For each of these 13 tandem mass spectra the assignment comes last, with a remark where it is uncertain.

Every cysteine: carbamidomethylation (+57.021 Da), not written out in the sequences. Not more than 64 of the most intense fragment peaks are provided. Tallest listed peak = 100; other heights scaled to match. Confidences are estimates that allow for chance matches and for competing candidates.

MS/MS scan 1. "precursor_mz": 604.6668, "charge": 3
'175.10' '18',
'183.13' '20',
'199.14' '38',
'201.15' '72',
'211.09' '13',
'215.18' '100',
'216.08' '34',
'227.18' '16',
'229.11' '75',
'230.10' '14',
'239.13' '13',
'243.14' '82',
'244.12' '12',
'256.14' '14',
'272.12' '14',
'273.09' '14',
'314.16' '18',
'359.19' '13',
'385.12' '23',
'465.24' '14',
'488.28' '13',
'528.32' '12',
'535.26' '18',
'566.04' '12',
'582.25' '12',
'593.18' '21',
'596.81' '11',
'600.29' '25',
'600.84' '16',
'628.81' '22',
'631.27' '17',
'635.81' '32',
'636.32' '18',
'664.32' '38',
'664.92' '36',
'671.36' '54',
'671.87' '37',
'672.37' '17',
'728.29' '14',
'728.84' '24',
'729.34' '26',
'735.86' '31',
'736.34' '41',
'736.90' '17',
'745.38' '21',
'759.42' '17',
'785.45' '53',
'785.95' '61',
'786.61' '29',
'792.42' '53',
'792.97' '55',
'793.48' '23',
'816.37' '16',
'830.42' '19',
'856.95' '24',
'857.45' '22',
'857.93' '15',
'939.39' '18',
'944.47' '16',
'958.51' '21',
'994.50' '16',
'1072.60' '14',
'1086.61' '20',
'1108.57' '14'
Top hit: none found

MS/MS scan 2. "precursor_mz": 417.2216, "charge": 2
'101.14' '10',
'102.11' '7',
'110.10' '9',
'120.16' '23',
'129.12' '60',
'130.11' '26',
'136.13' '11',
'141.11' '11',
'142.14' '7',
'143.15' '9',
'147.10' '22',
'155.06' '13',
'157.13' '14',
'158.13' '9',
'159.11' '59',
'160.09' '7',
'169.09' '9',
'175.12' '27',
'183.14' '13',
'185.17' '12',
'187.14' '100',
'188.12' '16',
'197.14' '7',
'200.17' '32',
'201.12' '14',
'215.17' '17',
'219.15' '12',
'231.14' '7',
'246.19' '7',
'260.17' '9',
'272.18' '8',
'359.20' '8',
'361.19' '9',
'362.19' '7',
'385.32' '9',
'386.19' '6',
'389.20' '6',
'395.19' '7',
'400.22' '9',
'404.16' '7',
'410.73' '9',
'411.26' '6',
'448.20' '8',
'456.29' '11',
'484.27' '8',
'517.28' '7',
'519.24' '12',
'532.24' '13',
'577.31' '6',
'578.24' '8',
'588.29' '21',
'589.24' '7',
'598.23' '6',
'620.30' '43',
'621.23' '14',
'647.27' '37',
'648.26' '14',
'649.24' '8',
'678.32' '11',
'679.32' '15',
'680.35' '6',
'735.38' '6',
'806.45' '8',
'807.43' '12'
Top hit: unknown

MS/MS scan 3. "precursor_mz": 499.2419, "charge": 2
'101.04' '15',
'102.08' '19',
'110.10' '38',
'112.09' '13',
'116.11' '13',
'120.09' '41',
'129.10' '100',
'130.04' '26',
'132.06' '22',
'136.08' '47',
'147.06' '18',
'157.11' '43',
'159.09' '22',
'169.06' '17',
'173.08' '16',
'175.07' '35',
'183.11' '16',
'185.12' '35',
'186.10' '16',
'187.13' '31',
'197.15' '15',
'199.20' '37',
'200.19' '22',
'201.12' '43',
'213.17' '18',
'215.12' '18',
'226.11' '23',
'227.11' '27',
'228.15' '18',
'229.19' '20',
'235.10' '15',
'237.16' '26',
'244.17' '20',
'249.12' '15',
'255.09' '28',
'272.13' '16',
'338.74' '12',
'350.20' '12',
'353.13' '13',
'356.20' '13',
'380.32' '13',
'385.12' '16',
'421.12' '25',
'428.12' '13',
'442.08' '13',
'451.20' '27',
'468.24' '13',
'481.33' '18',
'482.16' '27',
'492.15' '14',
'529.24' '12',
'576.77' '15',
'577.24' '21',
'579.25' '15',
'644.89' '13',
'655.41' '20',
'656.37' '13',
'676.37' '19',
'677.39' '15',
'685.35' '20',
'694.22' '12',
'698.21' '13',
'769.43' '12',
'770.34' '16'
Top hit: none found

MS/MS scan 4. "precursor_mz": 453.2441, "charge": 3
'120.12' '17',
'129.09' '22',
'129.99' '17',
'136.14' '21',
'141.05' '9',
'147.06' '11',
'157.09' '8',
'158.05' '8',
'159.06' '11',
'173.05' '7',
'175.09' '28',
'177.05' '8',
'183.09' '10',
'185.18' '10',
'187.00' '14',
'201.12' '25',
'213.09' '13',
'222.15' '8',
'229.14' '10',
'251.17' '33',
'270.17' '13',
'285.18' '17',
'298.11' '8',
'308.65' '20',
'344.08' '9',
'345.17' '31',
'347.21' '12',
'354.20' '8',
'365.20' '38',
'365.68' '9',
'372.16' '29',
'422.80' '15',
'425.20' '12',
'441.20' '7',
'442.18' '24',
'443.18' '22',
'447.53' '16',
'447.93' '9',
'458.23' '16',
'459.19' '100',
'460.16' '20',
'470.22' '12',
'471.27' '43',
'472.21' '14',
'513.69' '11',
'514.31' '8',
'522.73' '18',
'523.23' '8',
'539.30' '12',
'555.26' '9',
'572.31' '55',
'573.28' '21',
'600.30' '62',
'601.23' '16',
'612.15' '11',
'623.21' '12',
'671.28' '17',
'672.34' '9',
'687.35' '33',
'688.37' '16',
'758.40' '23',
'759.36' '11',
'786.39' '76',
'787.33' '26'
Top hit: not identified

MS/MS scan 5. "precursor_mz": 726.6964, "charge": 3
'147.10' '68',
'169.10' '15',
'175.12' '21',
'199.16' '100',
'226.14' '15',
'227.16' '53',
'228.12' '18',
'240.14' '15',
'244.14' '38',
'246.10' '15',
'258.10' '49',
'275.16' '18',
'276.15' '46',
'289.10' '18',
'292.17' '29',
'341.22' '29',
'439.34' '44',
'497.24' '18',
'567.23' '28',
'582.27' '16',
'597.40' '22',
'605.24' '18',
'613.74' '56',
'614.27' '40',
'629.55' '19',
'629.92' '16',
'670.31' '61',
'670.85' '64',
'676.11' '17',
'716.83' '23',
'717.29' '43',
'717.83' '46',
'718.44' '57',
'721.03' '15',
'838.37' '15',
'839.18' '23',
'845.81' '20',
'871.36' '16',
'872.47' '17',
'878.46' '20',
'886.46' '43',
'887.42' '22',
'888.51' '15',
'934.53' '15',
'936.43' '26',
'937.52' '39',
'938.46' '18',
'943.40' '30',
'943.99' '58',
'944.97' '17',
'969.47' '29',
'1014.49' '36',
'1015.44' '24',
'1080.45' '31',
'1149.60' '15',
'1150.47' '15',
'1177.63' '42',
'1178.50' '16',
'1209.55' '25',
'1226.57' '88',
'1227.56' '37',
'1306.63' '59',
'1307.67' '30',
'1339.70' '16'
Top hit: unidentified

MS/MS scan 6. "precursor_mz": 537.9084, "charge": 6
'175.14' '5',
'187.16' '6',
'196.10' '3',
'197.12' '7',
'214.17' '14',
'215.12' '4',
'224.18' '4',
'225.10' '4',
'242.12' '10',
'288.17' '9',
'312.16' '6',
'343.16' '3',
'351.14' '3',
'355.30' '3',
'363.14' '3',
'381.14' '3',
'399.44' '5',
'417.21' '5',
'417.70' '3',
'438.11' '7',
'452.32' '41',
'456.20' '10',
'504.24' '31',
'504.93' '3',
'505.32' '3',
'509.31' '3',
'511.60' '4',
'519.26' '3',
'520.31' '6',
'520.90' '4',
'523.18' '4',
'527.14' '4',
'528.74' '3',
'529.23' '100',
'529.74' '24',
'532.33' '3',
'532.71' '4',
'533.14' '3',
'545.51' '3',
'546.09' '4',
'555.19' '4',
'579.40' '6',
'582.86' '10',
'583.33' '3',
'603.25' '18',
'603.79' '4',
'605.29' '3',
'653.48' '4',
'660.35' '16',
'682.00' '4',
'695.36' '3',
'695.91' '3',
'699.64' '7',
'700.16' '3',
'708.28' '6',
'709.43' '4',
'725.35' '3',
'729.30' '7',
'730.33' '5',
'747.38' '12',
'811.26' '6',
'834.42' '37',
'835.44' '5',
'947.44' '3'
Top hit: not identified

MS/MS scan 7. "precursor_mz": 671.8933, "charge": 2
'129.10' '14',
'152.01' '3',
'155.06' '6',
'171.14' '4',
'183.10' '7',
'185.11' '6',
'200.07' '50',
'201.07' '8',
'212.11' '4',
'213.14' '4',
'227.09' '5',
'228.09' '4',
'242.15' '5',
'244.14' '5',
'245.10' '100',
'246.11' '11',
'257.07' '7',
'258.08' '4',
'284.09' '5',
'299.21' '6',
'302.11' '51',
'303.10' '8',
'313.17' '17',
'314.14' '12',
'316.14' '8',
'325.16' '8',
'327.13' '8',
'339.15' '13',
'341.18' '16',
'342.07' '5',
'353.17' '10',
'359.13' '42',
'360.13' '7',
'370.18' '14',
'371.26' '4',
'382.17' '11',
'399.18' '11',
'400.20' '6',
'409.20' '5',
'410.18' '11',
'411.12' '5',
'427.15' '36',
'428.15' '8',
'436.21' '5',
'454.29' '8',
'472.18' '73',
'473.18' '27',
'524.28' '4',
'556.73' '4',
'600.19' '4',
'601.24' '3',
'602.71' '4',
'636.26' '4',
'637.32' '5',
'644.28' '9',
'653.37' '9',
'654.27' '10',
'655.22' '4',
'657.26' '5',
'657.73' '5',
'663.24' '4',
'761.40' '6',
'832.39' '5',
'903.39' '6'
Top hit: no peptide assigned

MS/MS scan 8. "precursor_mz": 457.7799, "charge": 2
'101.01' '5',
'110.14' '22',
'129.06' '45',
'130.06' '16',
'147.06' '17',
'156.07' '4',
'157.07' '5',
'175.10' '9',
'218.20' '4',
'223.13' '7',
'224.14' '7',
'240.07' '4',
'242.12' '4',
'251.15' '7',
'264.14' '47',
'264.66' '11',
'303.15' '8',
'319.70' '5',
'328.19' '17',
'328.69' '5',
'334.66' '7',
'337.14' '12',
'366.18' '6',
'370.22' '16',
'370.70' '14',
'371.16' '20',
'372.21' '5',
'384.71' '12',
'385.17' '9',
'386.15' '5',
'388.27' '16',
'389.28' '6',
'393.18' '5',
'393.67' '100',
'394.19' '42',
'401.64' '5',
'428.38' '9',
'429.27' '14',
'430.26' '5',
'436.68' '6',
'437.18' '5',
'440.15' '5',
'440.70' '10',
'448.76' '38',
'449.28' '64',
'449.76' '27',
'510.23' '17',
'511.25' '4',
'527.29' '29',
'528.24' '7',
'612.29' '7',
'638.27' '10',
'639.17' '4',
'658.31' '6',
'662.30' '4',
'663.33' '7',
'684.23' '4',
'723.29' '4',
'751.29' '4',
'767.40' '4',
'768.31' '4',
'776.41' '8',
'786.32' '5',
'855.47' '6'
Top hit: none found

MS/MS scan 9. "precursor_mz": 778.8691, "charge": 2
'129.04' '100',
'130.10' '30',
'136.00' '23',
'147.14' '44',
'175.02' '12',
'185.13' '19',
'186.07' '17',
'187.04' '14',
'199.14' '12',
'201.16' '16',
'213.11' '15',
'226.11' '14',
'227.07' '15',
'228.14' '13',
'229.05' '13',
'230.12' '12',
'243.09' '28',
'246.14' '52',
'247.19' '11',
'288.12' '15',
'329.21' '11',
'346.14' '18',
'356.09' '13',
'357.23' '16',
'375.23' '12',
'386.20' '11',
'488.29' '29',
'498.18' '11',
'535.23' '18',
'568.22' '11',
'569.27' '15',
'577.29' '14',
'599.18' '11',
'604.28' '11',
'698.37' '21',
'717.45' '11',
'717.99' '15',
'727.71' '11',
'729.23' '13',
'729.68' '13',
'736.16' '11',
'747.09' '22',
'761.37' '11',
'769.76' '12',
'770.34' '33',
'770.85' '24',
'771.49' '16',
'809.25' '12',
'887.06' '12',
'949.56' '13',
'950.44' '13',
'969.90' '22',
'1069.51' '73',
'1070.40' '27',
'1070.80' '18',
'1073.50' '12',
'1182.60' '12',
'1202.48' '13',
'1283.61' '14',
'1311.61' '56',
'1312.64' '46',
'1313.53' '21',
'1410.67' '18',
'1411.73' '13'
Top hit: unknown

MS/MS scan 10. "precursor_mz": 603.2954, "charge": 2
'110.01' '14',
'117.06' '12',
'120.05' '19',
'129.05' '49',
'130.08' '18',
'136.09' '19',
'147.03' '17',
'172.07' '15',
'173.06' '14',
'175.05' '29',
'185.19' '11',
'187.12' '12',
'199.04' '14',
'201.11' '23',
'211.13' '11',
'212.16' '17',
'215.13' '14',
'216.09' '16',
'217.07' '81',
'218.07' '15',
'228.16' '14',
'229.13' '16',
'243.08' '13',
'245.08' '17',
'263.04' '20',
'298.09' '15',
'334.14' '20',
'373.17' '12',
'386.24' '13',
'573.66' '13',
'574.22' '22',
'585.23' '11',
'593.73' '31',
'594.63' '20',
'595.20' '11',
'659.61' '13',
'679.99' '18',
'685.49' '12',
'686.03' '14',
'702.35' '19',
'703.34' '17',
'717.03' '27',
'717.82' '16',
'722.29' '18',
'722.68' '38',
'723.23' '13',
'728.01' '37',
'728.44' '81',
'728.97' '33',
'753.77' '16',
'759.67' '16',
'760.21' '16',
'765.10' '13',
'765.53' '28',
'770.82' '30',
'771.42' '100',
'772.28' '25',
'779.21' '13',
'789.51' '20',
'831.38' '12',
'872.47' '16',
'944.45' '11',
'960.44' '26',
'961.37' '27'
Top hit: no reliable match

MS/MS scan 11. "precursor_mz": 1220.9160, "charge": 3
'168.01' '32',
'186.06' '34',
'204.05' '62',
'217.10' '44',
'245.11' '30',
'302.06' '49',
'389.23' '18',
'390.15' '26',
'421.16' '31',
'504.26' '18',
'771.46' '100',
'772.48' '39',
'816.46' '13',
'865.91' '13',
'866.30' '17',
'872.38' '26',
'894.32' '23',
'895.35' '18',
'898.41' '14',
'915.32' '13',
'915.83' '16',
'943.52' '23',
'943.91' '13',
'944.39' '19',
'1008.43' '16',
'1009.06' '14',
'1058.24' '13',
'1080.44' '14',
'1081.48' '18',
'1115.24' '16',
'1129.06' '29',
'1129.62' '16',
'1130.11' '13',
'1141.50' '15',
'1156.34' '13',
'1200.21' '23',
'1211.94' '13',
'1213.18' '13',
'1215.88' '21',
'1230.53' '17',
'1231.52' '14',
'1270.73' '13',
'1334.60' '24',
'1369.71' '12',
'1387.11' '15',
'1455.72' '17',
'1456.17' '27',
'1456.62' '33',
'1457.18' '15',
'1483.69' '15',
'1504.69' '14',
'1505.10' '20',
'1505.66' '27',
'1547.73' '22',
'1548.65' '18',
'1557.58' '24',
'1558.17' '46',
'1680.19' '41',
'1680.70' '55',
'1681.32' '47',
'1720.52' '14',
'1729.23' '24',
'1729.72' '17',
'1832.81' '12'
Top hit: KNHEEEMKEFSNQVVGQVNVEM(ox)DATPGIDLTR (prob. 0.90)
Matched peaks:
'168.01' '32' = n/a,
'186.06' '34' = n/a,
'204.05' '62' = n/a,
'217.10' '44' = n/a,
'245.11' '30' = n/a,
'302.06' '49' = n/a,
'389.23' '18' = y3,
'390.15' '26' = n/a,
'421.16' '31' = n/a,
'504.26' '18' = y4,
'771.46' '100' = y7,
'772.48' '39' = y7 M+1,
'816.46' '13' = b13^2,
'865.91' '13' = n/a,
'866.30' '17' = b14^2,
'872.38' '26' = y8,
'894.32' '23' = n/a,
'895.35' '18' = n/a,
'898.41' '14' = b7,
'915.32' '13' = b15^2,
'915.83' '16' = n/a,
'943.52' '23' = y9,
'943.91' '13' = b16^2,
'944.39' '19' = n/a,
'1008.43' '16' = n/a,
'1009.06' '14' = n/a,
'1058.24' '13' = n/a,
'1080.44' '14' = n/a,
'1081.48' '18' = n/a,
'1115.24' '16' = n/a,
'1129.06' '29' = n/a,
'1129.62' '16' = n/a,
'1130.11' '13' = n/a,
'1141.50' '15' = n/a,
'1156.34' '13' = n/a,
'1200.21' '23' = n/a,
'1211.94' '13' = n/a,
'1213.18' '13' = n/a,
'1215.88' '21' = n/a,
'1230.53' '17' = n/a,
'1231.52' '14' = n/a,
'1270.73' '13' = n/a,
'1334.60' '24' = y12,
'1369.71' '12' = n/a,
'1387.11' '15' = n/a,
'1455.72' '17' = n/a,
'1456.17' '27' = n/a,
'1456.62' '33' = n/a,
'1457.18' '15' = n/a,
'1483.69' '15' = n/a,
'1504.69' '14' = n/a,
'1505.10' '20' = n/a,
'1505.66' '27' = n/a,
'1547.73' '22' = y14,
'1548.65' '18' = y14 M+1,
'1557.58' '24' = n/a,
'1558.17' '46' = n/a,
'1680.19' '41' = n/a,
'1680.70' '55' = n/a,
'1681.32' '47' = n/a,
'1720.52' '14' = n/a,
'1729.23' '24' = n/a,
'1729.72' '17' = n/a,
'1832.81' '12' = n/a

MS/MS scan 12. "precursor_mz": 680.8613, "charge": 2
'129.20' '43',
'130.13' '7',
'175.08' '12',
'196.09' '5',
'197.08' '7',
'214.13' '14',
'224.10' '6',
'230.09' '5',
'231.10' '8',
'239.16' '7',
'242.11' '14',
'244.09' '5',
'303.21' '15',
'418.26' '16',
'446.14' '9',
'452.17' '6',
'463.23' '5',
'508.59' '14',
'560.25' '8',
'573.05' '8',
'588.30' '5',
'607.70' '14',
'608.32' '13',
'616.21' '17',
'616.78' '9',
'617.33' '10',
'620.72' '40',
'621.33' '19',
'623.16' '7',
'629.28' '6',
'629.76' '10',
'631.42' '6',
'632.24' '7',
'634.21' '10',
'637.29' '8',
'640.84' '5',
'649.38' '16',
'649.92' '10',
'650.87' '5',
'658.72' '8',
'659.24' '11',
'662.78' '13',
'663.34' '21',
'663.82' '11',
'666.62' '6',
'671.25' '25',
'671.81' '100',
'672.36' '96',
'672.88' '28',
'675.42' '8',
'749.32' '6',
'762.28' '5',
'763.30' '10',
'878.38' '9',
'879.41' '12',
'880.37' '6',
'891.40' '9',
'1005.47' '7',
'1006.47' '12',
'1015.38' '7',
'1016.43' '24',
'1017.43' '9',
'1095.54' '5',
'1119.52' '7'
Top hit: no reliable match

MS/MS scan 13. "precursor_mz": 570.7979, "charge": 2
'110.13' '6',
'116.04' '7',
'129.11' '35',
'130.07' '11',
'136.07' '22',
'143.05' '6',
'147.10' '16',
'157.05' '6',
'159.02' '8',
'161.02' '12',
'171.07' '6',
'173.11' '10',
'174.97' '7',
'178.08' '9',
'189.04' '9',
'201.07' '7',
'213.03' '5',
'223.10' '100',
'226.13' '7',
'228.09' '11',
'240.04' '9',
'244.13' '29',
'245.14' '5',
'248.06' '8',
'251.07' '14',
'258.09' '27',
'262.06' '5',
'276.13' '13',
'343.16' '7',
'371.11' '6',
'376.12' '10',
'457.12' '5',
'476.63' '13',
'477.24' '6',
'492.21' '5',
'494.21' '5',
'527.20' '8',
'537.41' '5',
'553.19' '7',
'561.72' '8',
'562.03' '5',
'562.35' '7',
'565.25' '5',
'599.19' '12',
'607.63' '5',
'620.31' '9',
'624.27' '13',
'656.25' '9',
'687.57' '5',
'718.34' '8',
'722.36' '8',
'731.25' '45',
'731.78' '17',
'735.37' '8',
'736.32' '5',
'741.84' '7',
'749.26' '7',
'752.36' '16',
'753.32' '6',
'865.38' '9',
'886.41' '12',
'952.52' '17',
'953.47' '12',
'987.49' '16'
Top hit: STSIQSFKDK (prob. 0.99)
Matched peaks:
'110.13' '6' = n/a,
'116.04' '7' = n/a,
'129.11' '35' = y1-H2O,
'130.07' '11' = n/a,
'136.07' '22' = n/a,
'143.05' '6' = n/a,
'147.10' '16' = y1,
'157.05' '6' = n/a,
'159.02' '8' = n/a,
'161.02' '12' = a2,
'171.07' '6' = b2-H2O,
'173.11' '10' = n/a,
'174.97' '7' = n/a,
'178.08' '9' = n/a,
'189.04' '9' = b2,
'201.07' '7' = n/a,
'213.03' '5' = n/a,
'223.10' '100' = n/a,
'226.13' '7' = n/a,
'228.09' '11' = n/a,
'240.04' '9' = n/a,
'244.13' '29' = y2-H2O,
'245.14' '5' = n/a,
'248.06' '8' = a3,
'251.07' '14' = n/a,
'258.09' '27' = b3-H2O,
'262.06' '5' = y2,
'276.13' '13' = b3,
'343.16' '7' = n/a,
'371.11' '6' = b4-H2O,
'376.12' '10' = n/a,
'457.12' '5' = n/a,
'476.63' '13' = n/a,
'477.24' '6' = n/a,
'492.21' '5' = n/a,
'494.21' '5' = n/a,
'527.20' '8' = y9^2,
'537.41' '5' = y4,
'553.19' '7' = n/a,
'561.72' '8' = precursor-H2O^2,
'562.03' '5' = n/a,
'562.35' '7' = n/a,
'565.25' '5' = n/a,
'599.19' '12' = n/a,
'607.63' '5' = n/a,
'620.31' '9' = n/a,
'624.27' '13' = y5,
'656.25' '9' = n/a,
'687.57' '5' = n/a,
'718.34' '8' = n/a,
'722.36' '8' = n/a,
'731.25' '45' = n/a,
'731.78' '17' = n/a,
'735.37' '8' = y6-NH3,
'736.32' '5' = n/a,
'741.84' '7' = n/a,
'749.26' '7' = n/a,
'752.36' '16' = y6,
'753.32' '6' = y6 M+1,
'865.38' '9' = y7,
'886.41' '12' = n/a,
'952.52' '17' = y8,
'953.47' '12' = y8 M+1,
'987.49' '16' = n/a

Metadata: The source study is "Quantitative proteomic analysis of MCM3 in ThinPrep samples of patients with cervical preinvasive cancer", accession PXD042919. Source species: Homo sapiens. Pilot clinical proteomics study testing whether proteins measured in residual ThinPrep cervical cytology samples (notably MCM3 and EVPL) can discriminate women with no lesion (NILM), ASC-US and low-grade lesion or worse (≥LSIL). These runs are the label-free DDA shotgun analyses of individual patient ThinPrep samples, measured in monthly batches on two Orbitrap instruments; targeted PRM was used for quantification. The proteins were cleaved with trypsin. Fragments were measured at unit resolution, so match them within 0.5 m/z.